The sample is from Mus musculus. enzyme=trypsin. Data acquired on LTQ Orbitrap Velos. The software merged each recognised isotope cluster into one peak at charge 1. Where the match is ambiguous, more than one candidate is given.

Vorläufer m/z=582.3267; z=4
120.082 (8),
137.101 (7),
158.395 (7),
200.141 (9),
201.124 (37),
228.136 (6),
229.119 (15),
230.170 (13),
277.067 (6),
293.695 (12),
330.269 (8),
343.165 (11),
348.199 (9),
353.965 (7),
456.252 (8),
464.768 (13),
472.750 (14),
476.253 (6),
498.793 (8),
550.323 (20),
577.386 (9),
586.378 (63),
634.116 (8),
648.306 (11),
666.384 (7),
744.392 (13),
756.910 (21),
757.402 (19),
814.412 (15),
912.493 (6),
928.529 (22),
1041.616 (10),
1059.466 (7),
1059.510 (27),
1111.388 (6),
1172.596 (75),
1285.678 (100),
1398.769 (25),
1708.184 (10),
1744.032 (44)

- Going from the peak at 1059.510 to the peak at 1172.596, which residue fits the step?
  They sit 113.086 apart, and that matches leucine or isoleucine (L/I) (residue mass 113.084).

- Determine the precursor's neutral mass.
  (m/z − 1.00728) × 4 = 2325.278 Da.

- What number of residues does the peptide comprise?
  16 amino acid residues.

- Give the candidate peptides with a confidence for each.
  - DLK(+229.16)LDNILLDAEGHC(+71.04)K(+229.16), probability 99%

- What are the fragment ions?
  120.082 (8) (?),
137.101 (7) (?),
158.395 (7) (?),
200.141 (9) (internal-NI-CO),
201.124 (37) (a2),
228.136 (6) (internal-NI),
229.119 (15) (b2),
230.170 (13) (tag ion),
277.067 (6) (?),
293.695 (12) (b3^2),
330.269 (8) (?),
343.165 (11) (?),
348.199 (9) (?),
353.965 (7) (?),
456.252 (8) (b6-NH3^2),
464.768 (13) (b6^2),
472.750 (14) (y6^2),
476.253 (6) (?),
498.793 (8) (?),
550.323 (20) (y2),
577.386 (9) (?),
586.378 (63) (b3),
634.116 (8) (?),
648.306 (11) (?),
666.384 (7) (?),
744.392 (13) (y4),
756.910 (21) (y11^2),
757.402 (19) (?),
814.412 (15) (y12^2),
912.493 (6) (?),
928.529 (22) (b6),
1041.616 (10) (b7),
1059.466 (7) (?),
1059.510 (27) (y7),
1111.388 (6) (?),
1172.596 (75) (y8),
1285.678 (100) (y9),
1398.769 (25) (y10),
1708.184 (10) (?),
1744.032 (44) (?)

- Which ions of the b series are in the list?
  b2, b3, b6 and b7.